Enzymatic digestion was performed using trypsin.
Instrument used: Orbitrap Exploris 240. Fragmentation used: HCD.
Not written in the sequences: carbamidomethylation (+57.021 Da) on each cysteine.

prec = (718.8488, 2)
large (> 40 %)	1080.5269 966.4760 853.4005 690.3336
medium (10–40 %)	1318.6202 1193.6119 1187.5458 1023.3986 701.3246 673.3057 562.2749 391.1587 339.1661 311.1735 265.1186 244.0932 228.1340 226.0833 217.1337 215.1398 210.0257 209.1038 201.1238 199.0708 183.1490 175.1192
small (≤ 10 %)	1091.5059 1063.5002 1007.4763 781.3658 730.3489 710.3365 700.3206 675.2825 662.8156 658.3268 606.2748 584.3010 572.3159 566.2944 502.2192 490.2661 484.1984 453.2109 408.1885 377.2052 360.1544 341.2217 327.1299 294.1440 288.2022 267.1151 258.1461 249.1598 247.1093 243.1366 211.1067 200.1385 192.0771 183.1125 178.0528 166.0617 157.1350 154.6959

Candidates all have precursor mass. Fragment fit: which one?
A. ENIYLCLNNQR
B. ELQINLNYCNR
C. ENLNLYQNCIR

It's C: ENLNLYQNCIR. A count of matched b and y ions gives 4 for A, 2 for B and 10 for C.

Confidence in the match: 99%
Assigned peaks: 175.1192 [y1], 200.1385 [NL-CO internal], 226.0833 [b2-H2O], 228.1340 [NL internal], 244.0932 [b2], 288.2022 [y2], 339.1661 [b3-H2O], 453.2109 [b4-H2O], 562.2749 [y4], 566.2944 [b5-H2O], 584.3010 [b5], 673.3057 [y5-NH3], 690.3336 [y5], 710.3365 [p-NH3^2+], 730.3489 [b6-NH3], 853.4005 [y6], 966.4760 [y7], 1063.5002 [y8-NH3], 1080.5269 [y8], 1193.6119 [y9]